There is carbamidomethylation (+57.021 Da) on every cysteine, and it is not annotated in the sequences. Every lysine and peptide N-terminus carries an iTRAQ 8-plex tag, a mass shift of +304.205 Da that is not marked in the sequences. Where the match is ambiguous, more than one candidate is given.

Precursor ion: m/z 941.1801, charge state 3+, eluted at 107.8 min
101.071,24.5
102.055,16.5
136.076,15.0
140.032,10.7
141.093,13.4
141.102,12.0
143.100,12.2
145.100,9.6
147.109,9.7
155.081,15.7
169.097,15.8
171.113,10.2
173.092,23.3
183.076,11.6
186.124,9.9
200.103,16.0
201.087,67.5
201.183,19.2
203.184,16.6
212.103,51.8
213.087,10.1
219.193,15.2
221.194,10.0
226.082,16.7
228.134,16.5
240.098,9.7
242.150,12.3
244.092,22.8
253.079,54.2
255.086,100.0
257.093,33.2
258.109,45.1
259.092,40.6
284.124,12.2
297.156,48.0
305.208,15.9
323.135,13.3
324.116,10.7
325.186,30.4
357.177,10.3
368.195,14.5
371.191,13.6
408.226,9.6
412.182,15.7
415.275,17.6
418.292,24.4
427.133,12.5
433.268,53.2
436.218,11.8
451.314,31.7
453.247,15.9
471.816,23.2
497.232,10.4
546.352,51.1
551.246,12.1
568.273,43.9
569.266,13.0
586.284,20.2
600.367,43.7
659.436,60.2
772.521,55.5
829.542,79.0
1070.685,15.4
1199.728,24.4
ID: QILLGIQELLNEPNIQDPAQAEA
Confidence: 0.90
Modified residues: only the fixed ones; Monoisotopic mass: 2820.5176 Da; Precursor error: +0.3 ppm; Backbone bonds with an ion: 8 of 22; Peptide ends: one end was not made by the enzyme; Residues whose order the peaks leave open: I6-Q7, L9-D17, P18-A23
Ions assigned: 101.071 [imm. Q], 102.055 [imm. E], 201.087 [y2-H2O], 284.124 [int(DPA)], 297.156 [int(PAQ)], 325.186 [int(PNI)], 357.177 [int(LNE)], 371.191 [int(IQE)], 412.182 [int(QDPA)], 433.268 [b1], 453.247 [int(PNIQ)], 497.232 [int(PAQAE)], 546.352 [b2], 568.273 [y6-H2O], 586.284 [y6], 659.436 [b3], 772.521 [b4], 829.542 [b5], 1070.685 [b7], 1199.728 [b8]

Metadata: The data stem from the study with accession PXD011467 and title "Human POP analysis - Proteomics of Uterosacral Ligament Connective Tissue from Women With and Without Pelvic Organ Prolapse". The biological material was derived from Homo sapiens. Recorded for this sample: material: uterosacral ligament connective tissue. Enzymatic digestion was performed using trypsin. Which instrument? Q Exactive.